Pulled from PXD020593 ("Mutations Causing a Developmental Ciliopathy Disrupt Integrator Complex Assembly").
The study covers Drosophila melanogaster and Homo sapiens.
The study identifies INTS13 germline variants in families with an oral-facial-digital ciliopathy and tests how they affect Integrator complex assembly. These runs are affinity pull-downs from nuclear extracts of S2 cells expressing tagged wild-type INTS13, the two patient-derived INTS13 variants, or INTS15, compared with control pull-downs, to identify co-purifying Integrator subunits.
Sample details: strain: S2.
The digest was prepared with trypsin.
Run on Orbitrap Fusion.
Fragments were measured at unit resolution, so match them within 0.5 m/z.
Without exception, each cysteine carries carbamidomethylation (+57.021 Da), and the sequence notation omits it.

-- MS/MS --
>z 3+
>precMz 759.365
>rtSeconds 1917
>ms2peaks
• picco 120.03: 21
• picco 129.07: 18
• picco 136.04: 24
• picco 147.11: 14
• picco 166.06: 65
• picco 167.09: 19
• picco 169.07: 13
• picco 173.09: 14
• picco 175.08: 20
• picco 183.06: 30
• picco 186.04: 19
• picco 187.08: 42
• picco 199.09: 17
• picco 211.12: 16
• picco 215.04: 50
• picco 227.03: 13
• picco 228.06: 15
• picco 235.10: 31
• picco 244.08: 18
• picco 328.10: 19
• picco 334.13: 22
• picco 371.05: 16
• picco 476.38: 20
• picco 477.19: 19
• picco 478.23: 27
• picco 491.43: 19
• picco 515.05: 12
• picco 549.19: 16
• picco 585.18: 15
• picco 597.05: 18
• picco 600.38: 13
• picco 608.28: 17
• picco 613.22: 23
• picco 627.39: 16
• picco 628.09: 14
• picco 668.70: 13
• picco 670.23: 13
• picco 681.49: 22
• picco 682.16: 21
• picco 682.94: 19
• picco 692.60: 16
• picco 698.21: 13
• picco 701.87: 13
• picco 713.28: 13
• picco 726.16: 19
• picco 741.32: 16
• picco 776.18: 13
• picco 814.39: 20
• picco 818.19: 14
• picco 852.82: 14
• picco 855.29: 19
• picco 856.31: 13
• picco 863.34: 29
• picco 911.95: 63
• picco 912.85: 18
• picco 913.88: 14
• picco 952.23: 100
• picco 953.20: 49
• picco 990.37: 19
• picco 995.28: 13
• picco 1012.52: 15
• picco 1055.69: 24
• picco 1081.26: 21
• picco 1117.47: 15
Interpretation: TLIQELVNANVEPEEFCDR, probability 99%
PTMs: only the fixed ones | Chemical formula: C97H154N26O35S | Calculated mass: 2275.0791 Da | Intensity explained: 31% | Bond coverage: 10 of 18 | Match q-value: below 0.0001 | Protein match: Transcription initiation factor TFIID subunit 4 (Taf4, P47825) | Organism: Drosophila melanogaster | Observed mass: 2275.073 Da
Peak annotations: 120.03 = immonium F, 175.08 = y1, 187.08 = a2, 215.04 = b2, 328.10 = b3, 585.18 = b5, 597.05 = y4, 698.21 = b6, 726.16 = y5, 776.18 = b14++, 855.29 = y6, 856.31 = y6 isotope, 952.23 = y7, 953.20 = y7 isotope, 1081.26 = y8